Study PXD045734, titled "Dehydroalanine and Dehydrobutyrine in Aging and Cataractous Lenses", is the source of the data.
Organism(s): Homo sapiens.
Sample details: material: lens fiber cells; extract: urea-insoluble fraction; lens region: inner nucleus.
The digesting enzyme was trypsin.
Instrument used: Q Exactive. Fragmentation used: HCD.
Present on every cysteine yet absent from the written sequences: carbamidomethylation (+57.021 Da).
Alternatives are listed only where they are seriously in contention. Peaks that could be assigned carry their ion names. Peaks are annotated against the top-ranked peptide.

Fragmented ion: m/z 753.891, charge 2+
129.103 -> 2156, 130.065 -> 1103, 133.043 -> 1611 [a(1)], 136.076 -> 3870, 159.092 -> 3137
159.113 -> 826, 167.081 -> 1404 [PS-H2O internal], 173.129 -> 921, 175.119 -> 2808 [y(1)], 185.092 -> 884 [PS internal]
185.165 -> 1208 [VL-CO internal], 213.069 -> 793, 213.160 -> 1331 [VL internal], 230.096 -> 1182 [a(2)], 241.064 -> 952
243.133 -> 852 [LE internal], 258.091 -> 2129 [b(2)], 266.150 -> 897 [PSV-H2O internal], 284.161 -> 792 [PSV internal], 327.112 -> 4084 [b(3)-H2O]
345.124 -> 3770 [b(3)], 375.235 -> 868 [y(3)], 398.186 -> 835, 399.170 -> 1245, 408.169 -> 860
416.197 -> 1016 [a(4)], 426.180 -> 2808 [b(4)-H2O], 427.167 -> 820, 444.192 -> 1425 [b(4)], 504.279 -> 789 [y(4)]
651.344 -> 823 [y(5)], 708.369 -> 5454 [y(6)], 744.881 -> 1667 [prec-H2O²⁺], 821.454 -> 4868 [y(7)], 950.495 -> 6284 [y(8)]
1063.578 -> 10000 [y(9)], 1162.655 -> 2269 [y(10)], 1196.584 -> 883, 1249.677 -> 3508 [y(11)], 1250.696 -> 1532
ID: CPSVLELGFETVR - 99%
Modifications: only the fixed ones
Theoretical neutral mass: 1505.7548 Da
Backbone bonds with an ion: 10 of 12
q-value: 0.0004
Stretches of unproven order: C1-P2, T11-V12